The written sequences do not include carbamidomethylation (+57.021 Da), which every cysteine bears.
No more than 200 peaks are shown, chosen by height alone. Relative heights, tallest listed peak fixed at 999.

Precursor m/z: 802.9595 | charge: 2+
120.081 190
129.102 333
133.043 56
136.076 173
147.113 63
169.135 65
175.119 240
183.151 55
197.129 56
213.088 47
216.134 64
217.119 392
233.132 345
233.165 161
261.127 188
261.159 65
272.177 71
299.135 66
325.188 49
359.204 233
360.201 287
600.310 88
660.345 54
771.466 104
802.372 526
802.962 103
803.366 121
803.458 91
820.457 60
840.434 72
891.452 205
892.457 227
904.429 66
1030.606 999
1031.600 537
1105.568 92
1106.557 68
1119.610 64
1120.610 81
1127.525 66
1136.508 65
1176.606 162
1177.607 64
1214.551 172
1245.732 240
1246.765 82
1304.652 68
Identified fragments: y1 +R at 175.119, y9 at 1030.606, y11 +SK at 1245.732, b2 +M(+15.99)I at 261.127, b2-CH4SO at 197.129, a2 at 233.132, prec++ at 802.962, internal SK at 216.134, immonium Y at 136.076, prec++ isotope at 803.458, y9 isotope at 1031.600
Best match: M(+15.99)IVSKPLYVALAQR (0.90)
Modified residues: oxidation on M1
Molecular formula: C73H125N19O19S
Share of listed intensity explained: 40%

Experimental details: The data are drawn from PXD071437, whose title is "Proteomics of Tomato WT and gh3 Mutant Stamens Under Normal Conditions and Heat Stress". Sample: Solanum lycopersicum. Recorded for this sample: strain: Micro-Tom; material: stamens from 10 mm floral buds. Protease used: trypsin. Mass spectrometer used: Q Exactive.